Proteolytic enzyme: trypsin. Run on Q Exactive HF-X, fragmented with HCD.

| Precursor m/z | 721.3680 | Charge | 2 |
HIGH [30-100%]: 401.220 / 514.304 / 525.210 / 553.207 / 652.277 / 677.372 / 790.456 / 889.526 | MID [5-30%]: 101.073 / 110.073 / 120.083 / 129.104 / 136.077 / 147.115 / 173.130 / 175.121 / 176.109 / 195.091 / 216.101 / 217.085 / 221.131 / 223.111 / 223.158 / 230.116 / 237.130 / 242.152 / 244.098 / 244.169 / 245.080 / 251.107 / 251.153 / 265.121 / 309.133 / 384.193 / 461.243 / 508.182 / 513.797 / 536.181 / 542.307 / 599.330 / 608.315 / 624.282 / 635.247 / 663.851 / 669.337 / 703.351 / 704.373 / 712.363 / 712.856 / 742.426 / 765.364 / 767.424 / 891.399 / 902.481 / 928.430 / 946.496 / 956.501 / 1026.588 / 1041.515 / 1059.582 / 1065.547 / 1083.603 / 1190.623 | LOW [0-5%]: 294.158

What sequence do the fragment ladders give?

With m/z 721.3680 and charge 2+, the precursor has a neutral mass of 1440.721 Da.

y series, C-terminal end first, starting from the mass of water plus a proton (19.018):
y1 175.121: +156.103 = R
y3 401.220: +226.099 = maybe E + P; order not shown
y4 514.304: +113.084 = L/I
y5 677.372: +163.068 = Y
y6 790.456: +113.084 = L/I
y7 889.526: +99.070 = V
y8 1026.588: +137.062 = H
y9 1083.603: +57.015 = G
What remains between the final y ion and the whole peptide (MH+)? 358.13 = unidentified residues

b ions, from the N-terminus, starting at a proton (1.007):
b2 245.080: +244.073 = maybe D + E, or M(+15.99) + P; order not shown
b? 553.207: +308.127 = unidentified residues
b? 652.277: +99.070 = V
b? 765.364: +113.087 = L/I
b? 928.430: +163.066 = Y
b? 1041.515: +113.085 = L/I
Delta (MH+ - H2O - last b): 382.20 = unidentified residues

Across the two ladders, b 245.080 to the complement of y 1083.603: 114.05 = N

Reading, N- to C-terminus: {244.073}NGHVLYL{226.099}R (unresolved stretches are given as masses). L stands for leucine or isoleucine, which have the same mass.

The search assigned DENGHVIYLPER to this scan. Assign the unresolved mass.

- DE: calculated 244.070, observed 244.073
- PE: calculated 226.095, observed 226.099
Its calculated mass is 1440.700 Da, and the precursor gives 1440.721.

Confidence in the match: 99%
What each peak is: imm(H) = 110.07; imm(Y) = 136.08; y1 = 175.12; int(GH) = 195.09; int(EN-CO) = 216.10; a2 = 217.09; int(EN) = 244.10; b2 = 245.08; int(GHV) = 294.16; int(NGH) = 309.13; y3-NH3 = 384.19; y3 = 401.22; y8²⁺ = 513.80; y4 = 514.30; a5 = 525.21; b5-NH3 = 536.18; y9²⁺ = 542.31; b5 = 553.21; y10²⁺ = 599.33; a6 = 624.28; b6-NH3 = 635.25; b6 = 652.28; y11²⁺ = 663.85; y5 = 677.37; precursor-H2O²⁺ = 712.36; precursor-NH3²⁺ = 712.86; b7 = 765.36; y6 = 790.46; y7 = 889.53; b8 = 928.43; y8 = 1026.59; b9 = 1041.52; y9 = 1083.60